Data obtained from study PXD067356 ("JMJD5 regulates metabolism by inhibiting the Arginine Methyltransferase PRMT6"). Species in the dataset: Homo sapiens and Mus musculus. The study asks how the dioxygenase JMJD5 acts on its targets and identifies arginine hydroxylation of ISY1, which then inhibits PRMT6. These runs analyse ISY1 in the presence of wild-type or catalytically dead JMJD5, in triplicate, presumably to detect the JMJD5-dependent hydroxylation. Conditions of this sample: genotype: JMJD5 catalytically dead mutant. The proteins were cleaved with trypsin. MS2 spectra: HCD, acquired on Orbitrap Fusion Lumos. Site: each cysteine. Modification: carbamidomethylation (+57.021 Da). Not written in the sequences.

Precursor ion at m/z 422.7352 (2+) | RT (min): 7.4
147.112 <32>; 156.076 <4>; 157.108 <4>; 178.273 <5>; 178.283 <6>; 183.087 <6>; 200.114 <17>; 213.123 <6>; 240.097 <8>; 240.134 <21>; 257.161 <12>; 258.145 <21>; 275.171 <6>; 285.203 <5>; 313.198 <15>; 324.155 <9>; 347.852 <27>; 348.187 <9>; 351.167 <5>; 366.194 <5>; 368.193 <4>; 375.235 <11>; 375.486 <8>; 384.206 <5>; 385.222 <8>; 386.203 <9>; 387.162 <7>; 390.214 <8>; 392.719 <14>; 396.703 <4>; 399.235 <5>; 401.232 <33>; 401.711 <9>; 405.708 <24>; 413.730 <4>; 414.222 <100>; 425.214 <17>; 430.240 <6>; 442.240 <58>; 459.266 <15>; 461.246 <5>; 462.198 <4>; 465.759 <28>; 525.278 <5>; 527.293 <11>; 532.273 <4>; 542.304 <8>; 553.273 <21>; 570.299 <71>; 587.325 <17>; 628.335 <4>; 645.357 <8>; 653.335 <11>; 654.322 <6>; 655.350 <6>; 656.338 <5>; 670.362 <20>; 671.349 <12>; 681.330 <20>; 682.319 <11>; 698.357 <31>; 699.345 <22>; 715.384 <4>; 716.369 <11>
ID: LDRGQQK (confidence 0.95)
Mods: none
Theoretical neutral mass: 843.4563 Da
Matched intensity: 49%
Observed mass: 843.456 Da
Order taken from the database: D2-R3
Matched peaks: y1 = 147.112 | y2-H2O = 257.161 | y2-NH3 = 258.145 | y2 = 275.171 | y6²⁺ = 366.194 | b3-NH3 = 368.193 | b3 = 385.222 | y3-NH3 = 386.203 | prec-H2O²⁺ = 413.730 | prec-NH3²⁺ = 414.222 | b4-NH3 = 425.214 | b4 = 442.240 | a5 = 542.304 | b5-NH3 = 553.273 | b5 = 570.299 | a6 = 670.362 | b6-NH3 = 681.330 | b6 = 698.357